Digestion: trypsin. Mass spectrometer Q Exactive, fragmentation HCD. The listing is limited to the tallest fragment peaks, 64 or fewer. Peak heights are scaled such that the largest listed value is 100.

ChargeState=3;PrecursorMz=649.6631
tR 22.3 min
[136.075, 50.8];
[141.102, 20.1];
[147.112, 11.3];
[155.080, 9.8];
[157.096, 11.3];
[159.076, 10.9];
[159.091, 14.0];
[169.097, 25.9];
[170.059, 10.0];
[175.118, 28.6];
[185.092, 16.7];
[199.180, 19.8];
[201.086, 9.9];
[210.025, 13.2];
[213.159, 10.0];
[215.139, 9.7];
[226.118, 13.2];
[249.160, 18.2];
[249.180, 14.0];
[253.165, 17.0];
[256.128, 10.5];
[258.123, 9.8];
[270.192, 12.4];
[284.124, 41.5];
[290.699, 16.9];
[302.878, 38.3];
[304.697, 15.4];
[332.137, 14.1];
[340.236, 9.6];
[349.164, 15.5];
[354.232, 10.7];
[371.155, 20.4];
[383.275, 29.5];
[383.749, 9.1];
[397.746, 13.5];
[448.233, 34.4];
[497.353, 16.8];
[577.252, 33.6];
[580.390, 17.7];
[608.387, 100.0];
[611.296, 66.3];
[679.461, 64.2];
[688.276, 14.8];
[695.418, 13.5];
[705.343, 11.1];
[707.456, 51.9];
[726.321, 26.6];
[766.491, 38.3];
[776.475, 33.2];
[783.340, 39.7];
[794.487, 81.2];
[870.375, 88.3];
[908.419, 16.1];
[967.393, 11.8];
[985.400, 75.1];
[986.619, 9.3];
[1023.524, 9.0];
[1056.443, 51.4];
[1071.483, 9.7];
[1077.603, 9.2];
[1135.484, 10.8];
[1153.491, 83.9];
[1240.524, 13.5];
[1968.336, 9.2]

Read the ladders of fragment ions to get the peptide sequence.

At charge 3+, a precursor m/z of 649.6631 gives a neutral mass of 1945.967 Da.

y ladder (C-terminus first), start = water + proton (19.018):
y1 175.118: +156.100 = R
y ion 349.164: +174.046 = a mass that would fit S + S
y ion 448.233: +99.069 = V
y ion 611.296: +163.063 = Y
y ion 726.321: +115.025 = D
y ion 783.340: +57.019 = G
y ion 870.375: +87.035 = S
y ion 985.400: +115.025 = D
y ion 1056.443: +71.043 = A
y ion 1153.491: +97.048 = P
y ion 1240.524: +87.033 = S
Remainder from the last y ion to MH+: 706.45 = a gap, not read here

b ions read from the N-terminal end; the starting point is a proton (1.007):
b2 270.192: +269.185 = a gap that fits L/I + R (order open)
b3 383.275: +113.083 = L/I
b5 608.387: +225.112 = a gap that fits P + Q (order open)
b6 707.456: +99.069 = V
b7 794.487: +87.031 = S
b ion 1077.603: +283.116 = a gap that fits P + W (order open)

Reading, N- to C-terminus: [269.185 Da]L[225.112 Da]VSPADSGDYV[174.046 Da]R (unresolved stretches are given as masses). L stands for leucine or isoleucine, which have the same mass.

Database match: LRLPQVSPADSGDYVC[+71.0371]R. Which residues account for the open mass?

- LR: calculated 269.185, observed 269.185
- PQ: calculated 225.111, observed 225.112
- C[+71.0371]: calculated 174.046, observed 174.046
Its calculated mass is 1945.968 Da, and the precursor gives 1945.967.

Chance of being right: 90%
Assignments: 175.118 is y1, 349.164 is y2, 448.233 is y3, 611.296 is y4, 726.321 is y5, 783.340 is y6, 870.375 is y7, 985.400 is y8, 1056.443 is y9, 1153.491 is y10, 577.252 is y10(2+), 1240.524 is y11, 270.192 is b2, 383.275 is b3, 608.387 is b5, 304.697 is b5(2+), 707.456 is b6, 354.232 is b6(2+), 794.487 is b7, 397.746 is b7(2+), 1077.603 is b10, 332.137 is y2-NH3, 967.393 is y8-H2O, 1135.484 is y10-H2O, 253.165 is b2-NH3, 776.475 is b7-H2O, 580.390 is a5, 679.461 is a6, 766.491 is a7, 141.102 is internal PA-CO, 157.096 is internal SP-CO, 169.097 is internal PA, 185.092 is internal SP, 226.118 is internal PQ, 256.128 is internal SPA, 284.124 is internal PAD, 371.155 is internal SPAD, 136.075 is Imm-Y